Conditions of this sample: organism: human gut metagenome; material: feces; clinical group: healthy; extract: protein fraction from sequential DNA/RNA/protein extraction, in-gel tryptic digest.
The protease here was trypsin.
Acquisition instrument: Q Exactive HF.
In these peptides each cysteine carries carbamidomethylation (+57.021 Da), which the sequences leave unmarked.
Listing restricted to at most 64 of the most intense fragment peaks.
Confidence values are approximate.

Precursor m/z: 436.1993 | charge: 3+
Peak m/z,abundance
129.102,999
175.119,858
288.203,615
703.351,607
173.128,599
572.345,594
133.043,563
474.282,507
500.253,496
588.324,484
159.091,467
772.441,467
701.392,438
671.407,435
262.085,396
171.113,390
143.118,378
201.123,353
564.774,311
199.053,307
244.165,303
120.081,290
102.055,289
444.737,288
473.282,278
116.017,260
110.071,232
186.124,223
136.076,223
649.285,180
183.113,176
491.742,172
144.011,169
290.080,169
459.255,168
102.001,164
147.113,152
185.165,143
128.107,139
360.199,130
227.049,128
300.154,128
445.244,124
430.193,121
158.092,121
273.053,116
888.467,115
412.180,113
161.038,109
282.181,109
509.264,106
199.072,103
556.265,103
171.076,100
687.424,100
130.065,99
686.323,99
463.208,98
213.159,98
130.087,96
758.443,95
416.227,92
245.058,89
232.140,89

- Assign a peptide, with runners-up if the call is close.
  CEEGKDNWIR - 0.99

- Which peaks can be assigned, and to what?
  y1 (175.119) | y2 (288.203) | y3 (474.282) | y4 (588.324) | y5 (703.351) | y6++ (416.227) | y7 (888.467) | y7++ (444.737) | b2 (290.080) | y1-NH3 (158.092) | y5-NH3 (686.323) | y8-H2O++ (500.253) | y9-H2O++ (564.774) | a1 (133.043) | a2 (262.085) | prec-H2O+++ (430.193) | imm. E (102.055) | imm. W (159.091)